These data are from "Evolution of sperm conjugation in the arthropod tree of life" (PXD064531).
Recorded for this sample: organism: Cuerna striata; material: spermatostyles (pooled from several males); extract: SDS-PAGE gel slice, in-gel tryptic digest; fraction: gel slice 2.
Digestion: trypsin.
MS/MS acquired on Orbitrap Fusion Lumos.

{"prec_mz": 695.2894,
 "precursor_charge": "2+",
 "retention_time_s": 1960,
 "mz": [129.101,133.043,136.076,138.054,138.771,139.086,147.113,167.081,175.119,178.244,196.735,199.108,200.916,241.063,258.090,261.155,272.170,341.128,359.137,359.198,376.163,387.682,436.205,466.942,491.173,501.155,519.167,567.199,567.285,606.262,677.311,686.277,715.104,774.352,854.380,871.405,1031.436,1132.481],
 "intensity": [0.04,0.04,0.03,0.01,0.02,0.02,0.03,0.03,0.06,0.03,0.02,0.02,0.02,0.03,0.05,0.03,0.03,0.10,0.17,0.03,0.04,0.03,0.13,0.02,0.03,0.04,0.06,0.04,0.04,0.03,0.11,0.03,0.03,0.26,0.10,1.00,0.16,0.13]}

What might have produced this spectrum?
- C(cam)PTC(cam)PPASC(cam)PSR - 99%

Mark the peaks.
175.119 is y1, 359.198 is y3, 606.262 is y5, 677.311 is y6, 774.352 is y7, 387.682 is y7^2, 871.405 is y8, 436.205 is y8^2, 1031.436 is y9, 1132.481 is y10, 258.090 is b2, 359.137 is b3, 519.167 is b4, 854.380 is y8-17, 341.128 is b3-18, 501.155 is b4-18, 133.043 is a1, 491.173 is a4, 686.277 is parent-18^2, 199.108 is internal PT

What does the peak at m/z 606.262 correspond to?
m/z: 606.262 | Ion: y5 | Description: the last 5 residues (SCPSR), charge 1+

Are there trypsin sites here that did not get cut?
It has none.